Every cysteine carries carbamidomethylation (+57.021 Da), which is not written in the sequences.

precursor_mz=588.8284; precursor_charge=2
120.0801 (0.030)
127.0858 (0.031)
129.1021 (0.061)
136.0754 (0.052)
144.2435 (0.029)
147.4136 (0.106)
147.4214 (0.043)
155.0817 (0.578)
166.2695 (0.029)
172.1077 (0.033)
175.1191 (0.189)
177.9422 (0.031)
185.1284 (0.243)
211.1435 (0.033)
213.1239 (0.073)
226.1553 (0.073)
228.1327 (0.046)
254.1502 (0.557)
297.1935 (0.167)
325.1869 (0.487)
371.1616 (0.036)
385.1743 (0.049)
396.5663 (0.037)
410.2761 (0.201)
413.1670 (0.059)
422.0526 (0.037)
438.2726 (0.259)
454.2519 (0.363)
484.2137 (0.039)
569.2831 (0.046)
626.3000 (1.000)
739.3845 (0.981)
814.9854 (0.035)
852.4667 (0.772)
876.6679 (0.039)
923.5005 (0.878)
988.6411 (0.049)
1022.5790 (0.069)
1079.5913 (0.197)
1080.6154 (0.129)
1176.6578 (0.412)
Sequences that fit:
#1 PGVALIGDAAHR [0.99]
Chemical formula: C51H85N17O15; Explained intensity: 83%; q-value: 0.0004; Protein: Ubiquinone biosynthesis monooxygenase COQ6, mitochondrial (LOC113499099, A0A7E5W401); Species: Trichoplusia ni; Order taken from the database: A9-H11
What each peak is:
127.0858 → a2
155.0817 → b2
175.1191 → y1
185.1284 → int(AL)
226.1553 → a3
228.1327 → int(GVA)
254.1502 → b3
297.1935 → a4
325.1869 → b4
410.2761 → a5
438.2726 → b5
454.2519 → y4
569.2831 → y5
626.3000 → y6
739.3845 → y7
852.4667 → y8
923.5005 → y9
1022.5790 → y10
1079.5913 → y11

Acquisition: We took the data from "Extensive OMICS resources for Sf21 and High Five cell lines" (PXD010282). The study's record names Spodoptera frugiperda and Trichoplusia ni. Sample details: strain: High Five; material: cells; extract: tryptic peptides, high pH reversed-phase prefractionated; method: MaxQuant Andromeda peak list, HCD FTMS. Digested with trypsin. Where isotope peaks gave a fragment's charge, it was converted to its singly charged m/z.